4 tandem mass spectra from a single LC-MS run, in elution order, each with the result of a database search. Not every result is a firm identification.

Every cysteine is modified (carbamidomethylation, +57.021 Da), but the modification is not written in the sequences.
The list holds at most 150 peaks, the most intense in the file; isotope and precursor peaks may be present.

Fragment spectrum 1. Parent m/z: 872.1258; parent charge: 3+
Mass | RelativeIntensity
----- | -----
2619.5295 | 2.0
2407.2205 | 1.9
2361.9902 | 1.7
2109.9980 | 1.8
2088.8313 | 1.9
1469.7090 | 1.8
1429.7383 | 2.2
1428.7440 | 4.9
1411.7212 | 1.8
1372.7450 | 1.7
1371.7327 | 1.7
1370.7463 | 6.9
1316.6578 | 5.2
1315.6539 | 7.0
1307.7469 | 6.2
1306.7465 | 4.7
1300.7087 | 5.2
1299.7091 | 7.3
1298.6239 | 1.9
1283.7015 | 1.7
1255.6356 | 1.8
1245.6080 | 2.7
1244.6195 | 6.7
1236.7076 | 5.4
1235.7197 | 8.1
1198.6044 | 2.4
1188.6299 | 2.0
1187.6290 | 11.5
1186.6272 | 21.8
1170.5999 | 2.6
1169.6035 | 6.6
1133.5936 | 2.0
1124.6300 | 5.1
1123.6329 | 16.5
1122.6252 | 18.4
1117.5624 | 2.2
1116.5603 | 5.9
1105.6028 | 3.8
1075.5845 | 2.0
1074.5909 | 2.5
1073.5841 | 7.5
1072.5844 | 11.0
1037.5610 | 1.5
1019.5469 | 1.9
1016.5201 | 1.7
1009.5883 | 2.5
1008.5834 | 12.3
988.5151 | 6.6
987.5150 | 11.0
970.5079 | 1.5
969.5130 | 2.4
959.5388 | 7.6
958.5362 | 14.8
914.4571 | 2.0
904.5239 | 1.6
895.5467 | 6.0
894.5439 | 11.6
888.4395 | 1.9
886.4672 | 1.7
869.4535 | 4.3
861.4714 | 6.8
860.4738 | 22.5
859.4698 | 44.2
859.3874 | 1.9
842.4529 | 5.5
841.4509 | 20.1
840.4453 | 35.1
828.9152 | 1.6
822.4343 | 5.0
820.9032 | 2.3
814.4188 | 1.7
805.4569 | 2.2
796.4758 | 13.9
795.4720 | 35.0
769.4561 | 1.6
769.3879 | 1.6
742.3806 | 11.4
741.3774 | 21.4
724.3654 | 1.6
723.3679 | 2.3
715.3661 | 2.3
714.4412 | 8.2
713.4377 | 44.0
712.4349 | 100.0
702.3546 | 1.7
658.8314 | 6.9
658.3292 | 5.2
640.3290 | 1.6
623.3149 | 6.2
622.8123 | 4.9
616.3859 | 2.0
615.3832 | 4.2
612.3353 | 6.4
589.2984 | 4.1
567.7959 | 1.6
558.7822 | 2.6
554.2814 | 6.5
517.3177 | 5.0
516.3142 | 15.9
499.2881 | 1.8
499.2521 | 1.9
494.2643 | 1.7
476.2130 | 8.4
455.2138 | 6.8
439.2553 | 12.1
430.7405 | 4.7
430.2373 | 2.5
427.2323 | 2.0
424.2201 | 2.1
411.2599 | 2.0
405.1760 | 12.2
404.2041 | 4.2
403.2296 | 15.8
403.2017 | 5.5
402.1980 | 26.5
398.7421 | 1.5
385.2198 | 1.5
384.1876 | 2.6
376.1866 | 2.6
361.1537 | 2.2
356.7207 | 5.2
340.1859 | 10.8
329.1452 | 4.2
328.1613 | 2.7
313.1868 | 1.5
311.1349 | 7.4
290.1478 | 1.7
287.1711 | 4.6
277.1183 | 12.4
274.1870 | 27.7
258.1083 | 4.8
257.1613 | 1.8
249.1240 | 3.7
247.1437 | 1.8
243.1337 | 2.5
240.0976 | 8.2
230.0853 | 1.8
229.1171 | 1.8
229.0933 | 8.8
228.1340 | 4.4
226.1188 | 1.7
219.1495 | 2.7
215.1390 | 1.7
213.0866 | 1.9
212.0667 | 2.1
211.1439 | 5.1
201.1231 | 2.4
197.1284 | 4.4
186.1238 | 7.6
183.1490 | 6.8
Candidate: unknown

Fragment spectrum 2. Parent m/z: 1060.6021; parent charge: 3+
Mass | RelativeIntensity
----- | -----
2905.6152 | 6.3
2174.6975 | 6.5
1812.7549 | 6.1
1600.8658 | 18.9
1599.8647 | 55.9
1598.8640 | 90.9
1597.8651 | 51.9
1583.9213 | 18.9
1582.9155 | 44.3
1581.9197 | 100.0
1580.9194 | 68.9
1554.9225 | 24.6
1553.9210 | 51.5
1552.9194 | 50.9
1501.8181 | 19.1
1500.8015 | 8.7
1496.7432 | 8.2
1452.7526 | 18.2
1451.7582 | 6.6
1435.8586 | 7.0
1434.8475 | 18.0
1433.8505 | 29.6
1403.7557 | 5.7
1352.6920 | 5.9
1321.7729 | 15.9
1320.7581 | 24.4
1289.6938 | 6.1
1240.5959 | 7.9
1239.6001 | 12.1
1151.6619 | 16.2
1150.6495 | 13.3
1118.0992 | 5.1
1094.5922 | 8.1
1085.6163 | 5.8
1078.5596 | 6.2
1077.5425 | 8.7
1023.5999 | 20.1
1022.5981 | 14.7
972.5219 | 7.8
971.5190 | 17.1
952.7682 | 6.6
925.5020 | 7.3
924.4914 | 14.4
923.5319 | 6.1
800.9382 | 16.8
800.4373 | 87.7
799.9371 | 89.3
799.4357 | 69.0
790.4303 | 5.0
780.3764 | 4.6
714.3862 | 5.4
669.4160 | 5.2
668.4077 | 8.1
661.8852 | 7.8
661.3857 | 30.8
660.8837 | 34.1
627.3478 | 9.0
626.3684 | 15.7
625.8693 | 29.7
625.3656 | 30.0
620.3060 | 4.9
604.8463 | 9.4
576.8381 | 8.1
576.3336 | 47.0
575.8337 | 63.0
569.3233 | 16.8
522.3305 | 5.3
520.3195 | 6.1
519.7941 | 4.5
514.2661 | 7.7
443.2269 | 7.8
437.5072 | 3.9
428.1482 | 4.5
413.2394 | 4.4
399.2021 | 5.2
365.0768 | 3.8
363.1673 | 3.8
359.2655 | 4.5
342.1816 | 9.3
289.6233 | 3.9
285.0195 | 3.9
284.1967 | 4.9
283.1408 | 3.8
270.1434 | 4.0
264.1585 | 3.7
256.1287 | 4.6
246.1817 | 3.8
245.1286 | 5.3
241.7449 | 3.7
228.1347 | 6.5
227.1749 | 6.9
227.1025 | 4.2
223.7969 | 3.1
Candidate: LLGEVRPASVQVALFPPFTALSSFQYLVK selected as M+2 (prob. 99%)
Chemical formula: C152H237N35O39
Calculated monoisotopic mass: 3176.7638 Da
Organism: Coprothermobacter proteolyticus
Order not fixed by the main ion series: V5-R6, P7-S9, F18-L21, S22-Q25, V28-K29
Ion assignments:
227.17: b2+
228.13: internal VQ
245.13: internal FP
246.18: y2+
256.13: internal PAS
284.20: b3+
342.18: internal FPP
359.27: y3+
363.17: internal SFQ
413.24: b4+
443.23: internal PPFT
514.27: internal PPFTA
522.33: y4+
569.32: y10-H2O++
575.83: b11++
576.33: b11++ 13C
576.84: b11++ 13C2
625.37: b12++
625.87: b12++ 13C
626.37: b12++ 13C2
627.35: internal PPFTAL
660.88: b13++
661.39: b13++ 13C
661.89: b13++ 13C2
668.41: b6+
669.42: b6+ 13C
790.43: y14-H2O++
799.44: y14++
799.94: y14++ 13C
800.44: y14++ 13C2
800.94: y14++ 13C3
923.53: b9+
971.52: y8+
972.52: y8+ 13C
1022.60: b10+
1023.60: b10+ 13C
1150.65: b11+
1151.66: b11+ 13C
1320.76: b13+
1321.77: b13+ 13C
1403.76: y12+
1433.85: b14+
1434.85: b14+ 13C
1435.86: b14+ 13C2
1500.80: y13+
1552.92: a15+
1553.92: a15+ 13C
1554.92: a15+ 13C2
1580.92: b15+
1581.92: b15+ 13C
1582.92: b15+ 13C2
1583.92: b15+ 13C3
1597.87: y14+
1598.86: y14+ 13C
1599.86: y14+ 13C2
1600.87: y14+ 13C3

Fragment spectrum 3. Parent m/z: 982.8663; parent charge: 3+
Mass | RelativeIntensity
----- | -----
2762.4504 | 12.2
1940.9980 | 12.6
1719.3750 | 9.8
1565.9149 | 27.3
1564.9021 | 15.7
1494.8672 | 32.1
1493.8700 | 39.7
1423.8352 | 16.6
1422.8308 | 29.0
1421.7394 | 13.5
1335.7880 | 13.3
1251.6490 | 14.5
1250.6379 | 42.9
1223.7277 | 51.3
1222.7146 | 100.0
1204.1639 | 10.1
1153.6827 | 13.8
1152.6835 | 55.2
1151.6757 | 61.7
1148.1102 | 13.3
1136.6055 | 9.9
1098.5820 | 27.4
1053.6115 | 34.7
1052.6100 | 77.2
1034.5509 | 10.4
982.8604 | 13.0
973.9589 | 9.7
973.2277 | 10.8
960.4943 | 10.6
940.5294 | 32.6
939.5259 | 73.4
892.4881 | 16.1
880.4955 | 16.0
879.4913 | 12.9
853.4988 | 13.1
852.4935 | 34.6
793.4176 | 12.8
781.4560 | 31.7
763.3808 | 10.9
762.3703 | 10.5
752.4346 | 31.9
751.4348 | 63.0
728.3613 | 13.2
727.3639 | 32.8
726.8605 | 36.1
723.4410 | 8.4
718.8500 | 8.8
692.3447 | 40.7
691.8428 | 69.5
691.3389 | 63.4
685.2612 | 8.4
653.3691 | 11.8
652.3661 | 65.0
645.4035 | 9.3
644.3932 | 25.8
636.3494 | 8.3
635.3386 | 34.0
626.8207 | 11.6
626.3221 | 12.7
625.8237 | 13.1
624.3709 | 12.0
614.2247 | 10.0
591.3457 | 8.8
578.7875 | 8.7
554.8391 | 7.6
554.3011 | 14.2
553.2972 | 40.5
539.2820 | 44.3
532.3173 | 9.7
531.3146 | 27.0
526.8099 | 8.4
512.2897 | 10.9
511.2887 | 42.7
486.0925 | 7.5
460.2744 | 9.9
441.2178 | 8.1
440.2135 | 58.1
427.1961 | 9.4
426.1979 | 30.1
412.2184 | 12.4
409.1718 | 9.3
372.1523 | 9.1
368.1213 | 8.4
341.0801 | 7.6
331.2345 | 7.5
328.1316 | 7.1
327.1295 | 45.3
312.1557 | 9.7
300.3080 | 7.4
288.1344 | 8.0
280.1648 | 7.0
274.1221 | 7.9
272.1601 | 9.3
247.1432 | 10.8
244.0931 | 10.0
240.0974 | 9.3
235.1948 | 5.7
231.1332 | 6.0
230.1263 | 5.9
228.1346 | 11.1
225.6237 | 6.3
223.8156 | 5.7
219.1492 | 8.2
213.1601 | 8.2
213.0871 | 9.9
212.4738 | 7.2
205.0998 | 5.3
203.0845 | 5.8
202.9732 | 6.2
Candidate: VPDNILVQQENMAASLAVLSAHLAEAIK selected as M+1 (prob. 95%)
Chemical formula: C129H217N35O41S
Calculated monoisotopic mass: 2944.5692 Da
Organism: Acetivibrio thermocellus
Order not fixed by the main ion series: V1-D3, Q9-N11, A26-K28
Ion assignments:
203.08: internal MA
213.09: internal PD
213.16: internal LV
228.13: internal NI
244.09: internal EN
272.16: internal ASL
274.12: internal MAA
312.16: b3+
327.13: internal PDN
328.13: internal PDN 13C
331.23: y3+
372.15: internal QEN
409.17: b4-NH3+
426.20: b4+
440.21: internal PDNI
441.22: internal PDNI 13C
460.27: y4+
511.29: a5+
512.29: a5+ 13C
526.81: y10++
531.31: y5+
532.32: y5+ 13C
539.28: b5+
553.30: internal PDNIL
554.30: internal PDNIL 13C
624.37: a6+
635.34: b6-NH3+
644.39: y6+
652.37: b6+
653.37: b6+ 13C
723.44: a7+
751.43: b7+
752.43: b7+ 13C
781.46: y7+
852.49: y8+
853.50: y8+ 13C
879.49: b8+
880.50: b8+ 13C
939.53: y9+
940.53: y9+ 13C
1052.61: y10+
1053.61: y10+ 13C
1151.68: y11+
1152.68: y11+ 13C
1153.68: y11+ 13C2
1204.16: y23++
1222.71: y12+
1223.73: y12+ 13C
1250.64: b11+
1251.65: b11+ 13C
1335.79: y13+
1422.83: y14+
1423.84: y14+ 13C
1493.87: y15+
1494.87: y15+ 13C
1564.90: y16+
1565.91: y16+ 13C

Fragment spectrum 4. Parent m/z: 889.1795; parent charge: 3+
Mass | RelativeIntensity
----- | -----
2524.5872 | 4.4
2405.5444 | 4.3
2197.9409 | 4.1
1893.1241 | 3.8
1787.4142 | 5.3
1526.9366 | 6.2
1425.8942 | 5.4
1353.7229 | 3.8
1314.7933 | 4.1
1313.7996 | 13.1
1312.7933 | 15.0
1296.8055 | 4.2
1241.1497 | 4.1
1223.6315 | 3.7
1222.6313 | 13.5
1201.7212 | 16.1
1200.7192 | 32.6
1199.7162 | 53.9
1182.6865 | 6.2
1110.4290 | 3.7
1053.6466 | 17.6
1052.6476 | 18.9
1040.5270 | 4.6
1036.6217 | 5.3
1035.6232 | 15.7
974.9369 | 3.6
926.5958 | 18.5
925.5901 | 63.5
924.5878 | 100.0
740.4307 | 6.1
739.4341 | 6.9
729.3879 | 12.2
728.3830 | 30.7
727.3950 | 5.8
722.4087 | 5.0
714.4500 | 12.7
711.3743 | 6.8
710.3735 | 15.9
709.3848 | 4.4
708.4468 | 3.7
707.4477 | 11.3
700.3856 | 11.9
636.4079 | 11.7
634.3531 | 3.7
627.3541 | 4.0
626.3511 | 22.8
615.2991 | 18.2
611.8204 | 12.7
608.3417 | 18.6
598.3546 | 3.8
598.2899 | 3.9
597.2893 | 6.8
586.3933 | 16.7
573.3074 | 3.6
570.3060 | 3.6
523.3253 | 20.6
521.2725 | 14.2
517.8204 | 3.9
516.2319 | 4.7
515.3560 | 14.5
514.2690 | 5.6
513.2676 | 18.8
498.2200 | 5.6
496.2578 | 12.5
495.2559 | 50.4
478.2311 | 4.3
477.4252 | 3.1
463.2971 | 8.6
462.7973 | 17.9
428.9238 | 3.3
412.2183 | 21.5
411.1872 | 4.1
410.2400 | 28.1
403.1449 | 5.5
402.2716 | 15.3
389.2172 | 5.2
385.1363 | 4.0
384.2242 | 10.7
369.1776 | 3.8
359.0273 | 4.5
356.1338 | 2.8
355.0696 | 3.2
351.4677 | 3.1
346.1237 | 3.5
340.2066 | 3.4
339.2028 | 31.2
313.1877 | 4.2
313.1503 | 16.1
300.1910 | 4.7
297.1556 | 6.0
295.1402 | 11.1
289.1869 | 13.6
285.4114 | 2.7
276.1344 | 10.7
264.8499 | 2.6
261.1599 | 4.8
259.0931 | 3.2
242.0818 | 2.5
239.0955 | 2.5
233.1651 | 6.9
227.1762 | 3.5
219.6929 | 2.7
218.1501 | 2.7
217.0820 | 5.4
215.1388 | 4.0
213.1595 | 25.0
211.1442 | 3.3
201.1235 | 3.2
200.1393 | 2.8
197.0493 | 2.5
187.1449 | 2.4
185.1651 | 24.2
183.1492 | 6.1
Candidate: VLSQ(+0.98)EGIPTNVTLIFQPLQALLAAK (prob. 45%); alternatively VLSQEGIPTN(+0.98)VTLIFQPLQALLAAK (prob. 25%)
Positional isomers that this scan does not fully resolve.
Ion assignments (best match):
183.15: internal IP-CO
185.17: a2+
187.14: internal TL-CO
200.14: y2-H2O+
201.12: y2-NH3+
211.14: internal IP
213.16: b2+
215.14: internal TL
217.08: internal SQ(+0.98)
218.15: y2+
227.18: internal LI
233.17: internal IF-CO
259.09: internal Q(+0.98)E
261.16: internal IF
276.13: internal FQ
289.19: y3+
295.14: internal PTN-H2O
300.19: b3+
313.15: internal PTN
313.19: internal LQA
339.20: internal QPL
340.21: internal QPL 13C
346.12: internal SQ(+0.98)E
389.22: internal IFQ
402.27: y4+
403.14: internal SQ(+0.98)EG
410.24: internal PLQA
412.22: internal PTNV
462.80: y9++
463.30: y9++ 13C
513.27: internal PTNVT
514.27: internal PTNVT 13C
515.36: y5+
523.33: internal PLQAL
586.39: y6+
597.29: b6-H2O+
598.29: b6-H2O+ 13C
615.30: b6+
626.35: internal PTNVTL
627.35: internal PTNVTL 13C
636.41: internal PLQALL
700.39: a7+
710.37: b7-H2O+
711.37: b7-H2O+ 13C
714.45: y7+
728.38: b7+
729.39: b7+ 13C
924.59: y9+
925.59: y9+ 13C
926.60: y9+ 13C2
1035.62: y10-NH3+
1036.62: y10-NH3+ 13C
1040.53: b10+
1052.65: y10+
1053.65: y10+ 13C
1182.69: y11-NH3+
1199.72: y11+
1200.72: y11+ 13C
1201.72: y11+ 13C2
1222.63: b12-H2O+
1223.63: b12-H2O+ 13C
1312.79: y12+
1313.80: y12+ 13C
1314.79: y12+ 13C2
1353.72: b13+
1425.89: y13+
1526.94: y14+

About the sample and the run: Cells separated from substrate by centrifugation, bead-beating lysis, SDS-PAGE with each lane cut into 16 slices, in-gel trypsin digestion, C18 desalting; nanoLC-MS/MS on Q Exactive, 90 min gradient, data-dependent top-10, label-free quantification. Cleaved with trypsin. Mass spectrometer Q Exactive, fragmentation HCD.